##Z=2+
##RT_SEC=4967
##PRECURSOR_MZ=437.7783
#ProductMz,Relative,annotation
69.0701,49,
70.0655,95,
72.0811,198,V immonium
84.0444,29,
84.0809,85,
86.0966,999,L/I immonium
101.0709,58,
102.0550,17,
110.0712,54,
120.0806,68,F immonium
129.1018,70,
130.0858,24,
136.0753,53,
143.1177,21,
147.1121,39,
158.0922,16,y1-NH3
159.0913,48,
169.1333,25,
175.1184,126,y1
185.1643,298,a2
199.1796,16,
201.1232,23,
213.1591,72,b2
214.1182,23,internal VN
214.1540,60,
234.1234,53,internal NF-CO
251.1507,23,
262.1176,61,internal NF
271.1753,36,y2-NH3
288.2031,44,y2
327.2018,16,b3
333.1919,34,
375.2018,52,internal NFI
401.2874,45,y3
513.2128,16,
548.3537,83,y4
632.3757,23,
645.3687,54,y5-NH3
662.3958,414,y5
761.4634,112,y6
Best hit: IVNFILR (prob. 99%)
Molecular formula: C42H71N11O9
Monoisotopic mass: 873.5436 Da
Matched intensity: 76%
Bond coverage: 6 of 6
From protein: Anoctamin (MEDL_52992, A0A8S3U3Q4)
Taxon: Mytilus edulis
Observed mass: 873.542 Da
Order taken from the database: none

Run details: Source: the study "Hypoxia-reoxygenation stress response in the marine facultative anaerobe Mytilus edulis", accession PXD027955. The sample analysed here came from Mytilus edulis. Sample conditions: material: digestive gland mitochondria; extract: phosphoprotein enrichment; treatment: hypoxia-reoxygenation (10 min anoxia, 15 min reoxygenation). Proteins were digested with trypsin. Data were collected on Q Exactive.